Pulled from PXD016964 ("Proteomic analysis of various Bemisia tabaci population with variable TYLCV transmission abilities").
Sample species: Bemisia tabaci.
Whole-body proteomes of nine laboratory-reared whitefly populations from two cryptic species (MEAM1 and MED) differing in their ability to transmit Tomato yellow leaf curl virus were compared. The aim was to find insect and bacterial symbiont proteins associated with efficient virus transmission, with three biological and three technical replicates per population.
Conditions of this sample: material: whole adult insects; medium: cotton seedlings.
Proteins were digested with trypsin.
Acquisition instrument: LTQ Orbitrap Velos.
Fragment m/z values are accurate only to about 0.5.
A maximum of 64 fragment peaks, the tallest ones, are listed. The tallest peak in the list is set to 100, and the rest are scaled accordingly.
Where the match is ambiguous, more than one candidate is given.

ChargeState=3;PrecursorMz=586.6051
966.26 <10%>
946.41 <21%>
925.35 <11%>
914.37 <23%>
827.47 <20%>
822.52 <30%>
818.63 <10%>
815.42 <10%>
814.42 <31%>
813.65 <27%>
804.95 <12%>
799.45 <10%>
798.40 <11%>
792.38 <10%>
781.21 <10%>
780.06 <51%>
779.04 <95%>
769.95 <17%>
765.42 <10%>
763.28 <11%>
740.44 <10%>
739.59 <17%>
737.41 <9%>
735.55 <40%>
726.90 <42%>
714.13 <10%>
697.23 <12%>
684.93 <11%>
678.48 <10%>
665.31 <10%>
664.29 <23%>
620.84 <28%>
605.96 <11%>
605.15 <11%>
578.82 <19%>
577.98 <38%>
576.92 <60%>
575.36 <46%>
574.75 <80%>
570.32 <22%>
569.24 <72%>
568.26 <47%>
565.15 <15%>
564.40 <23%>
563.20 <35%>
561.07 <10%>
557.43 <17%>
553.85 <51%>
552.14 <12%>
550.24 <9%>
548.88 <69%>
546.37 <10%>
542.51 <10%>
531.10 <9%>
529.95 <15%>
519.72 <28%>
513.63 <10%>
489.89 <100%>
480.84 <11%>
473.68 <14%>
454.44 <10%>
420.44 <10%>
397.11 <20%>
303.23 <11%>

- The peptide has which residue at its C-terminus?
  K = lysine.

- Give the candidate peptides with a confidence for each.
  1) NSSTKFDADKDESWK | 0.99

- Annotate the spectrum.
  548.88 y4, 489.89 y8^2+, 620.84 y10^2+, 684.93 y11^2+, 735.55 y12^2+, 779.04 y13^2+, 966.26 b9, 605.15 b11^2+

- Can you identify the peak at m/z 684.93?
  The ion y11^2+ gives the peak at m/z 684.93; it corresponds to the last 11 residues (KFDADKDESWK), charge 2+.

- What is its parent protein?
  RNA helicase (BEMITA_LOCUS11862, A0A9P0AFK0), residues 18 to 32.